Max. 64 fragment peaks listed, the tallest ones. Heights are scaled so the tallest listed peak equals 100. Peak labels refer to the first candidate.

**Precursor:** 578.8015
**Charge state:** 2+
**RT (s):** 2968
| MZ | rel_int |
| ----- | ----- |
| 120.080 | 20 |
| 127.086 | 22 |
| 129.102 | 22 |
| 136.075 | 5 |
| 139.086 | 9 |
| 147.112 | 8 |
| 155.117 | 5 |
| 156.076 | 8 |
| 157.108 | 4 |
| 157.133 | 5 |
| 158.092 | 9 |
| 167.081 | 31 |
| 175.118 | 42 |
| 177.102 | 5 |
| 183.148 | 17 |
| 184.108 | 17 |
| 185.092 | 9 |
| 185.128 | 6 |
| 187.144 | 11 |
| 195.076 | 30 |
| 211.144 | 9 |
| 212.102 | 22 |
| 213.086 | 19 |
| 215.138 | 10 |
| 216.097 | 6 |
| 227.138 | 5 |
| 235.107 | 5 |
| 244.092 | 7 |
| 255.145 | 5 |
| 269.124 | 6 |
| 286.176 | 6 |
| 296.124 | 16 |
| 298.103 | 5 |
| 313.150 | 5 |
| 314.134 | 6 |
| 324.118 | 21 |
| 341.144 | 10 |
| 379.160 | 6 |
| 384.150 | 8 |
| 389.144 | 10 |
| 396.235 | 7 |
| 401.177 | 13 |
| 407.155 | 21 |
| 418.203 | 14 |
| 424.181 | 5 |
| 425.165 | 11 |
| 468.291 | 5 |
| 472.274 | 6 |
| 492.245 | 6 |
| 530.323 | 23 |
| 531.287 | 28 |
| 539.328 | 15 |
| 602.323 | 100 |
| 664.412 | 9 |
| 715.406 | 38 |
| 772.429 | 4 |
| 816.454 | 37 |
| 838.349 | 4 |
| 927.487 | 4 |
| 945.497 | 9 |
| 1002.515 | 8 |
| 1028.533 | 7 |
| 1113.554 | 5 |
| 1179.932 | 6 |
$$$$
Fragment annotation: [(175.118, "y1 +R"), (418.203, "y3 +NE"), (531.287, "y4 +L"), (602.323, "y5 +A"), (715.406, "y6 +L"), (816.454, "y7 +T"), (945.497, "y8 +E"), (1002.515, "y9 +G"), (212.102, "b2 +(+26)-QG"), (341.144, "b3 +E"), (157.108, "y1-H2O"), (158.092, "y1-NH3"), (401.177, "y3-NH3"), (927.487, "y8-H2O"), (195.076, "b2-NH3"), (324.118, "b3-NH3"), (424.181, "b4-H2O"), (425.165, "b4-NH3"), (127.086, "a1"), (184.108, "a2"), (313.150, "a3"), (157.133, "LA-CO internal"), (185.128, "LA internal"), (187.144, "TL-CO internal"), (215.138, "TL internal"), (216.097, "NE-CO internal"), (244.092, "NE internal"), (286.176, "TLA internal")]
Ranked matches:
#1 (+26)-QGETLALNER 0.75
#2 something unlisted 0.25
Neutral mass: 1155.588 Da

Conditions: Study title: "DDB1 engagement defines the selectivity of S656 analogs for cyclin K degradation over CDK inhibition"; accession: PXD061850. The sample was prepared from Homo sapiens. The study characterises S656, a molecular glue degrader that drives CRL4-dependent degradation of cyclin K, found in a phenotypic screen of primary acute myeloid leukemia specimens. Whole-proteome mass spectrometry compared OCI-AML5 cells treated for 5 hours with 8 µM S656 or DMSO vehicle in biological triplicate. Proteins were cut into peptides with trypsin. Data were collected with HCD fragmentation on Q Exactive HF.